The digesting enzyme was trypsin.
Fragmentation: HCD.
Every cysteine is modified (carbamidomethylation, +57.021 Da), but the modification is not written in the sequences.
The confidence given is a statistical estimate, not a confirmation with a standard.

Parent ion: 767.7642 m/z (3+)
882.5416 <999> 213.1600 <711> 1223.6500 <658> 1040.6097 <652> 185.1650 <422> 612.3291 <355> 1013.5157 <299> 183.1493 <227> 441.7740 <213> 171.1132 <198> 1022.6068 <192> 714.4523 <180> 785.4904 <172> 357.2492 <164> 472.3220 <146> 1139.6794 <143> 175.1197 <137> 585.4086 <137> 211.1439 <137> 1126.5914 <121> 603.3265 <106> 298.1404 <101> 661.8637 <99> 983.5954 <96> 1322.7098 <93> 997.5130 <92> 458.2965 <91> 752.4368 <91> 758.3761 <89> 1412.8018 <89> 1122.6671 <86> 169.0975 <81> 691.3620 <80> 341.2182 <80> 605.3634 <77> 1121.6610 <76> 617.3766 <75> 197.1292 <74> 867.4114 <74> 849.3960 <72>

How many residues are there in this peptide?
Number of residues: 24.

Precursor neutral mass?
2300.271 Da, from (m/z − 1.00728) × 3.

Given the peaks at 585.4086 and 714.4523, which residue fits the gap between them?
The residue matching the gap of 129.0437 is glutamate (E), residue mass 129.0426.

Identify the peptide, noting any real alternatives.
{"AVLGMTAGGIGSFVGTPAEIALIR": 0.99}

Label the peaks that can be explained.
y8 at 882.5416, internal VL at 213.1600, y10 at 1040.6097, internal VL-CO at 185.1650, y8 2+ at 441.7740, b2 at 171.1132, y10-H2O at 1022.6068, y6 at 714.4523, y7 at 785.4904, y4 at 472.3220, y11 at 1139.6794, y1 at 175.1197, y5 at 585.4086, internal PAE at 298.1404, y9 at 983.5954, b12-H2O at 997.5130, y14-H2O at 1412.8018, y11-H2O 13C at 1122.6671, internal PA at 169.0975, b4 at 341.2182, y11-H2O at 1121.6610